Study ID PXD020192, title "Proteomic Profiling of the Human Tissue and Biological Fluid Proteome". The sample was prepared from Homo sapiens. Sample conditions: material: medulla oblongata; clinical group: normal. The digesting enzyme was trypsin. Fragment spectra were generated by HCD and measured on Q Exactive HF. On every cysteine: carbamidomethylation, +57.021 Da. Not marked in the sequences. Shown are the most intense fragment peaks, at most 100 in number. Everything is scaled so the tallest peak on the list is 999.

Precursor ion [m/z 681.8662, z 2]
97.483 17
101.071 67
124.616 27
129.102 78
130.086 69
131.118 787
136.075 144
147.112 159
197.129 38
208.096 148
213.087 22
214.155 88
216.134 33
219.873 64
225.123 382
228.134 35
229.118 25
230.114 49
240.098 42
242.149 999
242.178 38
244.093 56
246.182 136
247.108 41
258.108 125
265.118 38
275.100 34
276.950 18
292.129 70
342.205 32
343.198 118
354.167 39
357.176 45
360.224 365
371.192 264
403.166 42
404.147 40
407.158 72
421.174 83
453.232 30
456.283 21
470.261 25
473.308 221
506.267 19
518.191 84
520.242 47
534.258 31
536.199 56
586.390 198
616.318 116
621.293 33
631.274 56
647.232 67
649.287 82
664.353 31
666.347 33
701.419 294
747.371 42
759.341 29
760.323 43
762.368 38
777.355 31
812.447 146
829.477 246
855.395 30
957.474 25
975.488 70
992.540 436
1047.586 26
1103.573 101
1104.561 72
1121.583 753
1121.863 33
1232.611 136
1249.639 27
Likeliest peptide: LQEYQDLLNVK
Assignment confidence: 0.99
Other candidates: n/a
Formula: C61H99N15O20
Calculated monoisotopic mass: 1361.7191 Da
Error: -0.9 ppm
Matched intensity: 75%
Backbone bonds with an ion: 10 of 10
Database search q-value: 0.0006
Protein match: Glial fibrillary acidic protein (GFAP, P14136)
Protein positions: 346-356
Neutral mass: 1361.718 Da
Peptide ends: one end was not made by the enzyme
Stretches of unproven order: none
Explained peaks:
101.071 → Imm-Q
129.102 → y1-H2O+
130.086 → y1-NH3+
136.075 → Imm-Y
147.112 → y1+
214.155 → a2+
225.123 → b2-NH3+
228.134 → int LN
229.118 → int DL
230.114 → int QE-CO
240.098 → int QE-H2O
242.149 → b2+
244.093 → int QD
246.182 → y2+
258.108 → int QE
292.129 → int YQ
342.205 → y6-H2O++
343.198 → a3+
354.167 → b3-NH3+
357.176 → int QDL
360.224 → y3+
371.192 → b3+
407.158 → int YQD
421.174 → int QEY
456.283 → y4-NH3+
470.261 → int QDLL
473.308 → y4+
520.242 → int YQDL
534.258 → b4+
536.199 → int EYQD
586.390 → y5+
616.318 → y10-H2O++
701.419 → y6+
812.447 → y7-NH3+
829.477 → y7+
992.540 → y8+
1103.573 → y9-H2O+
1104.561 → y9-NH3+
1121.583 → y9+
1232.611 → y10-NH3+
1249.639 → y10+